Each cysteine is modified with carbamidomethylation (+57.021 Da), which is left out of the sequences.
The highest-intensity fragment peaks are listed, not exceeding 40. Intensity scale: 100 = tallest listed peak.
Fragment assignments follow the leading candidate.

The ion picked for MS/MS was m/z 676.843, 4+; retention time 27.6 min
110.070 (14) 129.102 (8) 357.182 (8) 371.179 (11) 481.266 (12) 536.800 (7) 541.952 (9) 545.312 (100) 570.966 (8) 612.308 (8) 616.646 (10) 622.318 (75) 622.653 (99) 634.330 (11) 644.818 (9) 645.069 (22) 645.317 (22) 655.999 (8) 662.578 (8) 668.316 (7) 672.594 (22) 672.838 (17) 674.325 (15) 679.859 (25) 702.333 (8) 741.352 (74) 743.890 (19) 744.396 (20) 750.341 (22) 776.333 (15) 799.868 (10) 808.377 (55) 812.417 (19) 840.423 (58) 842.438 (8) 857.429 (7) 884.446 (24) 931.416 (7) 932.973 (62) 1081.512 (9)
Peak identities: 545.312 y8^2, 679.859 y11^2, 743.890 y12^2, 812.417 y13^2, 541.952 y13^3, 570.966 y14^3, 884.446 y15^2, 932.973 y16^2, 622.318 y16^3, 612.308 b6, 741.352 b7, 371.179 b7^2, 840.423 b8, 1081.512 b11, 702.333 b14^2, 808.377 b16^2, 129.102 y1-18, 536.800 y8-17^2, 799.868 b16-17^2, 357.182 a3, 672.594 parent-17^4, 110.070 imm H, 622.653 y16^3 M+1, 744.396 y12^2 M+1
Proposed sequence: (+42.01)-ERGLGGEVPGSHQGPDPYRQLREK (confidence 90%)
Modified residues: acetylation on the N-terminus
Monoisotopic mass: 2703.3477 Da
Intensity explained: 79%
Backbone bonds with an ion: 10 of 23
Source protein: Transmembrane protein 205 (TMEM205, Q6UW68)
Species: Homo sapiens

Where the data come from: The sample under study is from Homo sapiens. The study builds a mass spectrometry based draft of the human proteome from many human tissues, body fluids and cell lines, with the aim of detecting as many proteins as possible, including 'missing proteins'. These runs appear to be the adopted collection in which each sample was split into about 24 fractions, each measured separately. Peptides were generated by digestion with trypsin. Method used for fragmentation: HCD.